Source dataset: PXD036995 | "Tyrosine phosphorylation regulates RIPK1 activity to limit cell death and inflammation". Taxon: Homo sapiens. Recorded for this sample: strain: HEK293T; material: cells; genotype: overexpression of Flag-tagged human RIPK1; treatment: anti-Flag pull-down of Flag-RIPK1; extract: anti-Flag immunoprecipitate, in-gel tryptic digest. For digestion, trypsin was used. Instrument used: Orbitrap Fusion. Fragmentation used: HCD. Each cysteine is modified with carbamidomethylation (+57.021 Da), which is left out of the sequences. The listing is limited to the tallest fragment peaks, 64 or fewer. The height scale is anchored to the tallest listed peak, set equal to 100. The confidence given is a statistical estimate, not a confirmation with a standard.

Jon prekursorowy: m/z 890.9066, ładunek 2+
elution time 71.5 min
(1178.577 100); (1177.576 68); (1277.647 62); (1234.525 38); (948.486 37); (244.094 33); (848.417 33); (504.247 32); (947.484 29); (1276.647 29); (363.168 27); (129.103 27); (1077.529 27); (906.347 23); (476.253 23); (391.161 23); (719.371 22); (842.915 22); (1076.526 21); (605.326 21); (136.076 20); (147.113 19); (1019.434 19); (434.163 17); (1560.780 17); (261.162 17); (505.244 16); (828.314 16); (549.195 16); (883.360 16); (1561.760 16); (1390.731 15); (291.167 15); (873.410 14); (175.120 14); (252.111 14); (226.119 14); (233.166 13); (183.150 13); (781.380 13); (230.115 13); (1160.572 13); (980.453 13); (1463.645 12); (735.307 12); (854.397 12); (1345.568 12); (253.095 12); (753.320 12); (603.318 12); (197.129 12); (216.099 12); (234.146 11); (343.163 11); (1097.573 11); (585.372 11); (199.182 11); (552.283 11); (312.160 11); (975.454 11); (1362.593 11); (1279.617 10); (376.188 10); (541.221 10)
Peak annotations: y3 at 434.163; y4 at 549.195; y7 at 906.347; y8 at 1019.434; y10 at 1234.525; y11 at 1362.593; y12 at 1463.645; y11-17 at 1345.568; imm Y at 136.076
Putative peptide: LGFTQSQIDEIDHDY
Probability correct: 90%
Mods: none | Molecular formula: C78H113N19O29 | Precursor error: +2.0 ppm | Bond coverage: 7 of 14 | From protein: Receptor-interacting serine/threonine-protein kinase 1 (RIPK1, Q13546) | Position in protein: 605-619 | Organism: Homo sapiens | Cleavage: one end was not made by the enzyme